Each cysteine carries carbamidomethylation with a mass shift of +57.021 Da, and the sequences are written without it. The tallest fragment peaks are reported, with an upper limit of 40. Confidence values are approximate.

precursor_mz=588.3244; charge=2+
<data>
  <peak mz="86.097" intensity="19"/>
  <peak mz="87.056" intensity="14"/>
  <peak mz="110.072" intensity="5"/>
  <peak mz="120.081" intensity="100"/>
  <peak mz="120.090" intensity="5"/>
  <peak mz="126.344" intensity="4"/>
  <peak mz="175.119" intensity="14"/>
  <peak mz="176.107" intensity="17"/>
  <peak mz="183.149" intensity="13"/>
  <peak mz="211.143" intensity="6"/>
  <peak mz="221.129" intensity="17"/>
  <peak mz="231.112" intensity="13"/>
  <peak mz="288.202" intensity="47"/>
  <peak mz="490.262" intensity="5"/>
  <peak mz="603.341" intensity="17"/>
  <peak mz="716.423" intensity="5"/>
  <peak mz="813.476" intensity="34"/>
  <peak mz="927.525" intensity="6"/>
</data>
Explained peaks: 175.119 (y1+) | 288.202 (y2+) | 490.262 (y4+) | 603.341 (y5+) | 716.423 (y6+) | 813.476 (y7+) | 927.525 (y8+) | 231.112 (b2-H2O+) | 221.129 (a2+) | 183.149 (int(PL-CO)) | 211.143 (int(PL)) | 86.097 (immonium L/I) | 87.056 (immonium N) | 120.081 (immonium F)
Best candidate: FTNPLLSDLR (high)
Matched intensity: 91%
Measured neutral mass: 1174.634 Da

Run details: Sample species: Microbacterium sp. LEw-1055. Recorded for this sample: strain: Viu22. Enzyme used for proteolysis: trypsin. Instrument = Q Exactive HF.